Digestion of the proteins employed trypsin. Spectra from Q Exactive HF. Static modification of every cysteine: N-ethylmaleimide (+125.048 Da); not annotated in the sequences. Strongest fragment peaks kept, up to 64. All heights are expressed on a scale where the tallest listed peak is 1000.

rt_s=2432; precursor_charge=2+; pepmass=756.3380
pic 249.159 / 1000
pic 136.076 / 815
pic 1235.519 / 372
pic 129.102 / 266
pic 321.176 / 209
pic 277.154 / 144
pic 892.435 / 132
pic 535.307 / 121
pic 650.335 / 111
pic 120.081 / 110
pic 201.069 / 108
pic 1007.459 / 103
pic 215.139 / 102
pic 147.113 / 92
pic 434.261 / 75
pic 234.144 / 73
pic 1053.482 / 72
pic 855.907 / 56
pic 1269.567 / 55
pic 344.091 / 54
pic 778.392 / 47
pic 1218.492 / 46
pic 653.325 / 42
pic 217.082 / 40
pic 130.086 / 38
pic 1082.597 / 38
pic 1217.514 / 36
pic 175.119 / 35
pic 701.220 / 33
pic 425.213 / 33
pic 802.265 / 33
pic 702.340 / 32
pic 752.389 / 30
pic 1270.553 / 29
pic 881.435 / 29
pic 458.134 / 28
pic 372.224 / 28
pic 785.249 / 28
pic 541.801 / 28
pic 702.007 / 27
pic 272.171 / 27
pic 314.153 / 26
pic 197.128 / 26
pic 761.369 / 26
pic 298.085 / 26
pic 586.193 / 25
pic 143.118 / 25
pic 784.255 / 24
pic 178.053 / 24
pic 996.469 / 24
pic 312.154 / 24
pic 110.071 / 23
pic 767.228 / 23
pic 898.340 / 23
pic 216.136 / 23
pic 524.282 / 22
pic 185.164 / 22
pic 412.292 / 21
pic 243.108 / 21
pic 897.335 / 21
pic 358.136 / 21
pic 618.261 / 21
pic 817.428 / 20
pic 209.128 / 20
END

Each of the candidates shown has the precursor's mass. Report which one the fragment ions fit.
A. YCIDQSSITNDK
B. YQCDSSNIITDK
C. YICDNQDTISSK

YICDNQDTISSK, listed as C. b and y ions matched to peaks: 3 for A, 1 for B and 12 for C.

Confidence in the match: near certain, 99%
Ion assignments: [(249.16, "a2"), (136.08, "imm Y"), (1235.52, "y10"), (129.10, "y1-H2O"), (321.18, "y3"), (277.15, "b2"), (892.44, "y8"), (535.31, "y5"), (650.34, "y6"), (1007.46, "y9"), (215.14, "int TI"), (147.11, "y1"), (434.26, "y4"), (234.14, "y2"), (344.09, "int CD"), (778.39, "y7"), (1218.49, "y10-NH3"), (217.08, "int DT"), (130.09, "y1-NH3"), (1217.51, "y10-H2O"), (458.13, "int CDN"), (197.13, "int TI-H2O"), (761.37, "y7-NH3"), (586.19, "int CDNQ"), (216.14, "y2-H2O"), (243.11, "int NQ"), (358.14, "int DNQ"), (618.26, "y10++")]